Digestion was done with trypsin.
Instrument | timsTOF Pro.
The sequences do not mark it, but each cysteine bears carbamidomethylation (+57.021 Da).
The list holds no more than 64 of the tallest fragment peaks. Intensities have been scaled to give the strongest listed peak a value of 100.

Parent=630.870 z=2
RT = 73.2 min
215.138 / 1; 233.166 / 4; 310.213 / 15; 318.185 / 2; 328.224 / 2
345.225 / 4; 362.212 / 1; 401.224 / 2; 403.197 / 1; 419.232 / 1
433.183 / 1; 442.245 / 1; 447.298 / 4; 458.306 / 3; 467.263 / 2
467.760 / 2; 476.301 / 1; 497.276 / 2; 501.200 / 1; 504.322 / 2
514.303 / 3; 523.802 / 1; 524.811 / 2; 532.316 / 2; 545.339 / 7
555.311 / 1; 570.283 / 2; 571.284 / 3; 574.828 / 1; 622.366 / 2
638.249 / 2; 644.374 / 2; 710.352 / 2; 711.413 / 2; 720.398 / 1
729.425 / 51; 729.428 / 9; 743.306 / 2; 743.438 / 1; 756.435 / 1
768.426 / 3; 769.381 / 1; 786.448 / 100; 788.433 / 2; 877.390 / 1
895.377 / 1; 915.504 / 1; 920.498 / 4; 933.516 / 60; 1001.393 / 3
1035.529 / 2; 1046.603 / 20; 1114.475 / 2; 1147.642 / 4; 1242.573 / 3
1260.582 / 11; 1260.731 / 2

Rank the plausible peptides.
LTLFGPSSIIGR - secure

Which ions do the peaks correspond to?
786.448: y8, 933.516: y9, 729.425: y7, 1046.603: y10, 310.213: b3-H2O, 545.339: y5, 1147.642: y11, 345.225: y3, 458.306: y4, 514.303: b5-H2O, 768.426: y8-H2O, 622.366: p-NH3++, 504.322: a5, 1260.731: p, 328.224: b3, 467.263: y9++, 532.316: b5, 711.413: y7-H2O, 215.138: b2, 555.311: internal PSSIIG, 915.504: y9-H2O, 523.802: y10++, 419.232: internal TLFG

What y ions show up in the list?
y3, y4, y5, y7, y8, y9, y10 and y11.